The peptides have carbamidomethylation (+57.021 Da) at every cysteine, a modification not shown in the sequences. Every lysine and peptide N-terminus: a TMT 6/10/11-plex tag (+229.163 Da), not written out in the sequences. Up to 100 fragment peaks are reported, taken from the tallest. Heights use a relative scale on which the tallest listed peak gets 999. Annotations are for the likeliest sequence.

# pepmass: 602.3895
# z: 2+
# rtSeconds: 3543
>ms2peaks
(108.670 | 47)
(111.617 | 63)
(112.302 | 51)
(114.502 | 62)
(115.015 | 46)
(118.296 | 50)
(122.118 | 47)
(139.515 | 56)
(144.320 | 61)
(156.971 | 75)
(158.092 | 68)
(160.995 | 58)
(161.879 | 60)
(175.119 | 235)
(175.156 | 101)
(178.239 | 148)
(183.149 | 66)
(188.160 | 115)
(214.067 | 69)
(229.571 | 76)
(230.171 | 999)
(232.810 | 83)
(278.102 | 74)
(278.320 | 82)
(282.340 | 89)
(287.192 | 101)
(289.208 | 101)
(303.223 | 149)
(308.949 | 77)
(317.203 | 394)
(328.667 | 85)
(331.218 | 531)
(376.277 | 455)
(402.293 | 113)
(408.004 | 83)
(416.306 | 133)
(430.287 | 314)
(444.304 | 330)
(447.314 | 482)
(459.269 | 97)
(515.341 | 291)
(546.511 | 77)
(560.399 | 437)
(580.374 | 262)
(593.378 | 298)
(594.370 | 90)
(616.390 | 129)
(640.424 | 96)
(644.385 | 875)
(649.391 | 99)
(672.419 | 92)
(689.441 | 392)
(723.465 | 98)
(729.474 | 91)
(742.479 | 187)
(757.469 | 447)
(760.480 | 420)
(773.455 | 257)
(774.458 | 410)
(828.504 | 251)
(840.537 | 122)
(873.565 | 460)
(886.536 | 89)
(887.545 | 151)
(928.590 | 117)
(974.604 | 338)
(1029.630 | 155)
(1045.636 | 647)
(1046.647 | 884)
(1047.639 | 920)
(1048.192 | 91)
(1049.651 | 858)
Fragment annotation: 376.277 -> y1 +K | 447.314 -> y2 +A | 560.399 -> y3 +I | 689.441 -> y4 +E | 760.480 -> y5 +A | 873.565 -> y6 +L | 331.218 -> b1 +T | 444.304 -> b2 +L | 515.341 -> b3 +A | 644.385 -> b4 +E | 757.469 -> b5 +I | 828.504 -> b6 +A | 430.287 -> y2-NH3 | 672.419 -> y4-NH3 | 303.223 -> a1 | 416.306 -> a2 | 616.390 -> a4 | 729.474 -> a5 | 230.171 -> tag ion
Assignment: TLAEIAK
Chance of being right: 99%
Modified residues: only the fixed ones
Theoretical neutral mass: 1202.7640 Da
Precursor mass error: +0.4 ppm
Bond coverage: 6 of 6
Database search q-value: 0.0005

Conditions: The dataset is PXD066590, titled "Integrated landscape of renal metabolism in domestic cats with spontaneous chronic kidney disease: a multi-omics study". The sample was sourced from Felis catus. Experimental condition: material: kidney medulla. Proteolytic enzyme: trypsin. Note that the instrument was Orbitrap Fusion Lumos.